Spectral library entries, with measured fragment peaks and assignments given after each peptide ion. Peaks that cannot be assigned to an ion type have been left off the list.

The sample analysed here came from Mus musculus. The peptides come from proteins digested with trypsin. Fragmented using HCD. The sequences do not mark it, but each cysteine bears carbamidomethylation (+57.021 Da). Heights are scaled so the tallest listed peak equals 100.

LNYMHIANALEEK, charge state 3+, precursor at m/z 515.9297
102.055 : 21 <imm E>,
104.053 : 8 <imm M>,
110.072 : 100 <imm H>,
129.102 : 88 <y1-H2O+>,
130.086 : 66 <y1-NH3+>,
136.076 : 40 <imm Y>,
147.113 : 81 <y1+>,
157.134 : 10 <int(IA-CO)>,
185.129 : 9 <int(IA)>,
186.088 : 9 <int(AN)>,
200.140 : 11 <a2+>,
211.108 : 18 <b2-NH3+>,
223.155 : 24 <int(HI-CO)>,
228.134 : 19 <b2+>,
243.134 : 9 <int(LE)>,
250.119 : 28 <int(NY-CO)>,
251.150 : 17 <int(HI)>,
257.125 : 15 <int(ANA)>,
258.145 : 46 <y2-H2O+>,
269.107 : 21 <int(MH)>,
276.156 : 21 <y2+>,
278.114 : 14 <int(NY)>,
299.171 : 9 <int(IAN)>,
370.209 : 8 <int(IANA)>,
387.187 : 32 <y3-H2O+>,
405.197 : 12 <y3+>,
409.154 : 6 <int(NYM)>,
432.170 : 24 <int(YMH)>,
512.774 : 15 <y9++>,
518.282 : 12 <y4+>,
546.214 : 13 <int(NYMH)>,
589.318 : 14 <y5+>,
642.269 : 10 <b5-NH3+>,
659.297 : 7 <b5+>,
703.360 : 12 <y6+>,
774.399 : 38 <y7+>,
887.485 : 22 <y8+>,
1024.539 : 15 <y9+>
Posterior probability: 0.99

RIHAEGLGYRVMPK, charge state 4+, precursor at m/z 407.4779
102.055 : 12 <imm E>,
104.053 : 53 <imm M>,
110.072 : 58 <imm H>,
112.087 : 11 <imm R-NH3>,
129.102 : 100 <y1-H2O+>,
130.086 : 38 <y1-NH3+>,
136.076 : 20 <imm Y>,
147.113 : 68 <y1+>,
195.124 : 9 <b3-H2O++>,
204.130 : 50 <b3++>,
226.155 : 10 <y2-H2O+>,
239.648 : 13 <b4++>,
242.198 : 17 <a2+>,
244.166 : 30 <y2+>,
270.193 : 21 <b2+>,
304.169 : 17 <b5++>,
332.680 : 21 <b6++>,
385.212 : 47 <b10+++>,
418.235 : 14 <b11+++>,
478.289 : 9 <b4+>,
577.315 : 24 <b10++>,
664.353 : 15 <b6+>
Posterior probability: 0.99

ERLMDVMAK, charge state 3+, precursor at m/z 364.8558
104.053 : 56 <imm M>,
129.102 : 100 <y1-H2O+>,
130.086 : 68 <y1-NH3+>,
147.113 : 81 <y1+>,
175.090 : 14 <int(MA-CO)>,
187.107 : 24 <int(DV-CO)>,
200.139 : 12 <y2-H2O+>,
201.123 : 11 <y2-NH3+>,
203.085 : 6 <int(MA)>,
203.121 : 8 <int(VM-CO)>,
215.102 : 13 <int(DV)>,
218.150 : 69 <y2+>,
231.116 : 5 <int(VM)>,
268.140 : 33 <b2-H2O+>,
269.124 : 36 <b2-NH3+>,
286.151 : 52 <b2+>,
346.143 : 9 <int(MDV)>,
349.190 : 48 <y3+>,
371.240 : 18 <a3+>,
381.224 : 37 <b3-H2O+>,
399.235 : 28 <b3+>,
448.258 : 11 <y4+>,
502.279 : 6 <a4+>,
512.264 : 17 <b4-H2O+>,
530.275 : 6 <b4+>,
563.286 : 11 <y5+>,
627.291 : 28 <b5-H2O+>,
645.301 : 47 <b5+>
Posterior probability: 0.99